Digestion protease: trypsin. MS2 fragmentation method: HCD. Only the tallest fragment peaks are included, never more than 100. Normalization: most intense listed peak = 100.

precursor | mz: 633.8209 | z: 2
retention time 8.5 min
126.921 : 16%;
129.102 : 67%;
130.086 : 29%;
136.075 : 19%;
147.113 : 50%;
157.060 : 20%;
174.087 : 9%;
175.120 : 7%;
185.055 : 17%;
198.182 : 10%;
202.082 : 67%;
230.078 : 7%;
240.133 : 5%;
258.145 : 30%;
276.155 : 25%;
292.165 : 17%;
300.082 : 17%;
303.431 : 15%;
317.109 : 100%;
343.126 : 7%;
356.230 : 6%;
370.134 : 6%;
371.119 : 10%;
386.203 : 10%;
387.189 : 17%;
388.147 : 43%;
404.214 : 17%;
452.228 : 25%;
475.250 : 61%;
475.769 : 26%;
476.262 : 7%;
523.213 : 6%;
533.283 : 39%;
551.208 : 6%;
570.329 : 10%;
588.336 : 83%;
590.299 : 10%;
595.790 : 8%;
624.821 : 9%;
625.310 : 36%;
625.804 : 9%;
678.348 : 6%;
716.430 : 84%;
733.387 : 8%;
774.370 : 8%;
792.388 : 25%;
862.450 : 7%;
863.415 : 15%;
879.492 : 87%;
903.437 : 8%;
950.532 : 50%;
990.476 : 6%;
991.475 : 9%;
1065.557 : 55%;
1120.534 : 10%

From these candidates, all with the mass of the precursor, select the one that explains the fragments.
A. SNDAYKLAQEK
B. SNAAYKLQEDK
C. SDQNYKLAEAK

Answer: A
Matched b and y ion counts: 19 for A, 6 for B and 3 for C.

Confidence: very high
Labelled peaks:
129.102 → y_1-18
130.086 → y_1-17
136.075 → immonium Y
147.113 → y_1
174.087 → a_2
185.055 → b_2-17
202.082 → b_2
230.078 → internal-ND
258.145 → y_2-18
276.155 → y_2
292.165 → internal-YK
300.082 → b_3-17
317.109 → b_3
370.134 → b_4-18
371.119 → b_4-17
386.203 → y_3-18
387.189 → y_3-17
388.147 → b_4
404.214 → y_3
475.250 → y_4
475.769 → y_8^2+
523.213 → a_5
533.283 → y_9^2+
551.208 → b_5
570.329 → y_5-18
588.336 → y_5
590.299 → y_10^2+
624.821 → precursor-18^2+
625.310 → precursor-17^2+
716.430 → y_6
774.370 → b_7-18
792.388 → b_7
879.492 → y_7
950.532 → y_8
991.475 → b_9
1065.557 → y_9
1120.534 → b_10